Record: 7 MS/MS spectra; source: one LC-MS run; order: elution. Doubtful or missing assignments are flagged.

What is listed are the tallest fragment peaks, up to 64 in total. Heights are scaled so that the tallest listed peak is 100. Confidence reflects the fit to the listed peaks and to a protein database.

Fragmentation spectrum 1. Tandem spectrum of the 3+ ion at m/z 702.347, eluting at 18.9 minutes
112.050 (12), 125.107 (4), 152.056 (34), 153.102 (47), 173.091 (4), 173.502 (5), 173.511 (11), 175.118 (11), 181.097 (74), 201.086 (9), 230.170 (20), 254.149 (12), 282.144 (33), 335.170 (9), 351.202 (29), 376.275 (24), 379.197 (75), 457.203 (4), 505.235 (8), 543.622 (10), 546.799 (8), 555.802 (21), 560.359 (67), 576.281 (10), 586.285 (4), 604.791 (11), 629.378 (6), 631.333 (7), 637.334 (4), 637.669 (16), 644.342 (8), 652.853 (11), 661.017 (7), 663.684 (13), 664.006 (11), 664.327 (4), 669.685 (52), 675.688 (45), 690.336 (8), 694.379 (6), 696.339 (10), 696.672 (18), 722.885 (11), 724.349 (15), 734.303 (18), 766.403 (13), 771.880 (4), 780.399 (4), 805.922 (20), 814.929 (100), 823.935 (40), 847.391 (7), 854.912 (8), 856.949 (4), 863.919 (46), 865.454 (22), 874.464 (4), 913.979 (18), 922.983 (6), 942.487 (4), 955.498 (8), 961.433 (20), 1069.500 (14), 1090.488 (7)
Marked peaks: none made
Top hit: unknown

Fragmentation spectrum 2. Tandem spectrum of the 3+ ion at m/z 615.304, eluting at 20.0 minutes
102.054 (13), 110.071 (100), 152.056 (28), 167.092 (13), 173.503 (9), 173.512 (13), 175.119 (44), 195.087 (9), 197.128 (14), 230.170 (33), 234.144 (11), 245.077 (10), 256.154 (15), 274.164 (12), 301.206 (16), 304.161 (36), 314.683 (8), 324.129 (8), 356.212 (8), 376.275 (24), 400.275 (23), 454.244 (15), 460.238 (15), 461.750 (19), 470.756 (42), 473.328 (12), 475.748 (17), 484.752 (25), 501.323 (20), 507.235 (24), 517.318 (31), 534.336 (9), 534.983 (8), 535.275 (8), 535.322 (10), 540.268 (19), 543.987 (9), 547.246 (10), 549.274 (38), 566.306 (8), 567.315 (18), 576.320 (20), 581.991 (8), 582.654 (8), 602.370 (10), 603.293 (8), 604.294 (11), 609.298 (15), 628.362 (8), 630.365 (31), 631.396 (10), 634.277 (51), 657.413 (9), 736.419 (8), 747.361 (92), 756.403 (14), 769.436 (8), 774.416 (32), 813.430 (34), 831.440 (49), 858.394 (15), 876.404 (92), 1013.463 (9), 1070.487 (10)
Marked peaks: none made
Top hit: unidentified

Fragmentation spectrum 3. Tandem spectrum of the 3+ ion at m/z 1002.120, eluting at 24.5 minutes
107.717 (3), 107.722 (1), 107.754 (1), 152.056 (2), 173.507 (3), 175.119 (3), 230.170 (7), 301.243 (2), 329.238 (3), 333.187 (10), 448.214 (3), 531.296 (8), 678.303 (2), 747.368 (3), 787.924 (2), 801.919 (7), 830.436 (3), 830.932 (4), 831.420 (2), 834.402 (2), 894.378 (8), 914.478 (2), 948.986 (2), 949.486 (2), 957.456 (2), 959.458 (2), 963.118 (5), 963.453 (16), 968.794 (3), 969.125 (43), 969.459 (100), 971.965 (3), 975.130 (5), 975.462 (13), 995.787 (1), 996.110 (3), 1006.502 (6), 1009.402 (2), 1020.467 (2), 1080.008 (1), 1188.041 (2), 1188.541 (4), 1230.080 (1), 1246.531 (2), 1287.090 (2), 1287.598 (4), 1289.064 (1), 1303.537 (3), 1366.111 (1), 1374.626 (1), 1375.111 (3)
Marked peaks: y1 +R 175.119; y3 +AS 333.187; y4 +D 448.214; y6 +TE 678.303; y8 +SE 894.378; y9 +D 1009.402; b1 +[+229.1629]-V 329.238; b3 +SD 531.296; b5 +SE 747.368; b6 +S 834.402; b7 +E 963.453; b8 +G 1020.467; b11(2+) +PQK[+229.1629] 801.919; b12(2+) +G 830.436; b14(2+) +PA 914.478; y13-H3PO4 1303.537; y17-H3PO4(2+) 971.965; y19-H3PO4(2+) 1080.008; y21-H3PO4(2+) 1188.041; y23-H3PO4(2+) 1289.064; b15-H3PO4(2+) 948.986; b16-H3PO4(2+) 1006.502; b21-H3PO4(2+) 1287.090; a1 301.243; p-H3PO4(3+) 969.125; p-H2O(3+) 995.787; p-NH3(3+) 996.110; tag ion 230.170; b12(2+) iso1 830.932; b15-H3PO4(2+) iso1 949.486; p-H3PO4(3+) iso1 969.459; y21-H3PO4(2+) iso1 1188.541; b21-H3PO4(2+) iso1 1287.598
Top hit: [+229.1629]-VSDSESEGPQK[+229.1629]GPAS[+79.9663]DSETEDASR picked at isotope +1
Estimated probability: 99%
Competing matches: none
Cleavages seen: 15 of 23; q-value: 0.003; Organism: Homo sapiens

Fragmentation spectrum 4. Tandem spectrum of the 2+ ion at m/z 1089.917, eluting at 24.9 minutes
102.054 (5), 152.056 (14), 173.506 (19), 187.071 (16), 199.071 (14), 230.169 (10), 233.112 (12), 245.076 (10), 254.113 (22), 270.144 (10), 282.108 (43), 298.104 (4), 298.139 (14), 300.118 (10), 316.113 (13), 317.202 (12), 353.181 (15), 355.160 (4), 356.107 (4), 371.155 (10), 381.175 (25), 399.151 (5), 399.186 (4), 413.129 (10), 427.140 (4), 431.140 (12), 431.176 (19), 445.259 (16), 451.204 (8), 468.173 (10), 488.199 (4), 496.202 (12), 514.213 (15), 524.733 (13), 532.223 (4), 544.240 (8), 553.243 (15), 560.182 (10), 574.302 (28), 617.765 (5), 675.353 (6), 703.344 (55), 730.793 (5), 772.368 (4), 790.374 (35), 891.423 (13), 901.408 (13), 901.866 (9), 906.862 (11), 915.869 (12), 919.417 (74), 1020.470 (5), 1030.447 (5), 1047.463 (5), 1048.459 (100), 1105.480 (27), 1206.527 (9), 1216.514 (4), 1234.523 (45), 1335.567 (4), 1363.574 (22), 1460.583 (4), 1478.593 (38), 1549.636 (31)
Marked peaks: y2 +VD 233.112; b1 +[+229.1629]-S 317.202; b2 +Q 445.259; b3 +E 574.302; b4 +E 703.344; b5 +S 790.374; b6 +E 919.417; b7 +E 1048.459; b8 +G 1105.480; b9 +E 1234.523; b10 +E 1363.574; b11 +D 1478.593; b12 +A 1549.636; y4-H3PO4 431.176; y5-H3PO4 532.223; b5-H2O 772.368; b6-H2O 901.408; b7-H2O 1030.447; b9-H2O 1216.514; b11-H2O 1460.583; a4 675.353; a6 891.423; a7 1020.470; a9 1206.527; a10 1335.567; internal EG 187.071; internal ED 245.076; internal EEG-H2O 298.104; internal EEG 316.113; internal GEED 431.140; immonium E 102.054; tag ion 230.169
Top hit: [+229.1629]-SQEESEEGEEDATS[+79.9663]EVD
Estimated probability: 90%
Competing matches: [+229.1629]-SQEESEEGEEDAT[+79.9663]SEVD, 10%
Cleavages seen: 13 of 16; Organism: Homo sapiens

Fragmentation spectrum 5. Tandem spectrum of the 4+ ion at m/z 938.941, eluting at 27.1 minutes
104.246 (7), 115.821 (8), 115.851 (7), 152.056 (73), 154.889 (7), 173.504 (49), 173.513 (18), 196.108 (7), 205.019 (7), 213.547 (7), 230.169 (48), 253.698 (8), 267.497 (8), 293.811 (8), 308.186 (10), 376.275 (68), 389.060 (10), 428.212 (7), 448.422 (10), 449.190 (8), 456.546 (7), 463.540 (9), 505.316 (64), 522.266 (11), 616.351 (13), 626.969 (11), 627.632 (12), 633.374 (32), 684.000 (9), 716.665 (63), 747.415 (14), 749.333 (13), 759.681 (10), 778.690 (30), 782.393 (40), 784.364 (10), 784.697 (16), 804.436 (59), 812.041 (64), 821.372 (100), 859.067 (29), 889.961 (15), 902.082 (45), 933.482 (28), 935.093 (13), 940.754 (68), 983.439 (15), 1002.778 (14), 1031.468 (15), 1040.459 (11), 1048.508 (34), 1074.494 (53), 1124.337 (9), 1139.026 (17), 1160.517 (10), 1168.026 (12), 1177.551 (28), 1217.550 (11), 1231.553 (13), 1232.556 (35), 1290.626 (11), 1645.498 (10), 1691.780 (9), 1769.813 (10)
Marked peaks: y1 +K[+229.1629] 376.275; y2 +E 505.316; y3 +Q 633.374; y4 +N 747.415; y5 +G 804.436; y6 +E 933.482; y7 +D 1048.508; y8 +E 1177.551; y9 +L 1290.626; b4 749.333; b9(2+) 782.393; b12(3+) +EGE 626.969; b15(2+) +PGD 1074.494; b15(3+) 716.665; b16(2+) +E 1139.026; b16(3+) 759.681; b17(3+) +G 778.690; b18(2+) +Q 1231.553; b18(3+) 821.372; b19(3+) +L 859.067; b20(3+) +E 902.082; b22(3+) +DE 983.439; b24(3+) +GN 1040.459; y3-NH3 616.351; y3-H2O(2+) 308.186; y8-NH3 1160.517; internal EGQL 428.212; tag ion 230.169
Top hit: [+229.1629]-TEC[+57.0215]EGK[+229.1629]REDEGEPGDEGQLEDEGNQEK[+229.1629] picked at isotope +1
Estimated probability: 99%
Competing matches: none
Cleavages seen: 15 of 26; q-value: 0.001; Organism: Homo sapiens

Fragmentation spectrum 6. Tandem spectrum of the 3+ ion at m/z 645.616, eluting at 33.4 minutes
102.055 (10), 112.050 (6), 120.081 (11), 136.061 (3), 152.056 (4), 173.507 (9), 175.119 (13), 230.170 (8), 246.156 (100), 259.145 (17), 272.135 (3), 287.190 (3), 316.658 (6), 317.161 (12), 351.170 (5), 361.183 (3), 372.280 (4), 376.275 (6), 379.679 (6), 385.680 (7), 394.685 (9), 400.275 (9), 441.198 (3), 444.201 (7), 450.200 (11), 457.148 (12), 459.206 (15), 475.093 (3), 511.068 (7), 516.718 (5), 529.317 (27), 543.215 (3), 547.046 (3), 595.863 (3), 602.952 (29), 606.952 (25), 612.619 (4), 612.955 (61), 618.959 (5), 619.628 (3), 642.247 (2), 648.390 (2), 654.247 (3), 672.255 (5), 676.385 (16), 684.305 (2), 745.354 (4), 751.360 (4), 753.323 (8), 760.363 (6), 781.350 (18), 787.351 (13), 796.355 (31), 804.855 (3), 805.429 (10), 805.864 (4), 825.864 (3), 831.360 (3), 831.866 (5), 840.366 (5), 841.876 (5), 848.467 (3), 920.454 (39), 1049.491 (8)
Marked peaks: y1 +R 175.119; y2 +A 246.156; y3 +D 361.183; y4(2+) +R 259.145; y5(2+) +D 316.658; b1 +[+229.1629]-G 287.190; b2 +I 400.275; b3 +E 529.317; b4 +F 676.385; b5 +E 805.429; b6 +D 920.454; b7 +E 1049.491; y6-H3PO4(2+) 351.170; y7-H3PO4(2+) 394.685; y8-H3PO4(2+) 459.206; y9-H3PO4(2+) 516.718; b12-H3PO4(2+) 796.355; b13-H3PO4(2+) 831.866; a2 372.280; a4 648.390; p-H3PO4(3+) 612.955; internal DR 272.135; immonium E 102.055; immonium F 120.081; tag ion 230.170
Top hit: [+229.1629]-GIEFEDESS[+79.9663]DRDAR
Estimated probability: 85%
Competing matches: [+229.1629]-GIEFEDES[+79.9663]SDRDAR, 10%
Cleavages seen: 12 of 13; Organism: Homo sapiens

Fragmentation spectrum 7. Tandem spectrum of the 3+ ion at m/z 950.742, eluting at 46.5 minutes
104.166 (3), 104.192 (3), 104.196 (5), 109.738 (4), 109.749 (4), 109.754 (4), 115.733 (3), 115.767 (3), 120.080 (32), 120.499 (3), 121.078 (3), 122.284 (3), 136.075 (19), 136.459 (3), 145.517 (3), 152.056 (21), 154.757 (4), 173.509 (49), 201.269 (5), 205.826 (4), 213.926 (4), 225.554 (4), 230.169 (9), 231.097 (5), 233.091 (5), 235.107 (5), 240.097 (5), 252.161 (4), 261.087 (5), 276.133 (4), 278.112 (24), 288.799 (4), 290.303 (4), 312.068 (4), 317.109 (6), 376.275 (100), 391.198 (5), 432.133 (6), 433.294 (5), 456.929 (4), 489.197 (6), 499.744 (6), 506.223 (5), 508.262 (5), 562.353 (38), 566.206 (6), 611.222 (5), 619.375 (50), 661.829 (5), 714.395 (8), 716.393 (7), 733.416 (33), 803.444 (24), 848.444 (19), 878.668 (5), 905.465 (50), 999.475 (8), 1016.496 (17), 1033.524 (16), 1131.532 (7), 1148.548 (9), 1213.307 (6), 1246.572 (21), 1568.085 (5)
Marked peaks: y1 +K[+229.1629] 376.275; y2 +W 562.353; y3 +G 619.375; y4 +N 733.416; y5 +D 848.444; y6 +G 905.465; y7 +Q 1033.524; y8 +D 1148.548; b2 +YN 278.112; b3 +L 391.198; b4 +D 506.223; y4-NH3 716.393; y7-NH3 1016.496; y7-H2O(2+) 508.262; y8-NH3 1131.532; b2-NH3 261.087; b4-NH3 489.197; internal ET 231.097; internal GSGD 317.109; immonium F 120.080; immonium Y 136.075; tag ion 230.169
Top hit: YNLDEETTSAGSGDDFDQGDNGWK[+229.1629]
Estimated probability: 90%
Competing matches: none
Cleavages seen: 11 of 23; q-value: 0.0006; Organism: Homo sapiens

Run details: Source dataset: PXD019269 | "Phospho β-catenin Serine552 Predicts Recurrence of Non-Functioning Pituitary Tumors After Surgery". The sample was obtained from Homo sapiens. The sample: material: pituitary tumour tissue; clinical group: non-functioning pituitary tumour; extract: TiO2 phosphopeptide enrichment; tmt channels: non-invasive/non-recurrent (126), invasive (127, 129), recurrent (130); fraction: bRPLC fraction 4. The proteins were cleaved with trypsin. Spectra from LTQ Orbitrap, fragmentation method HCD.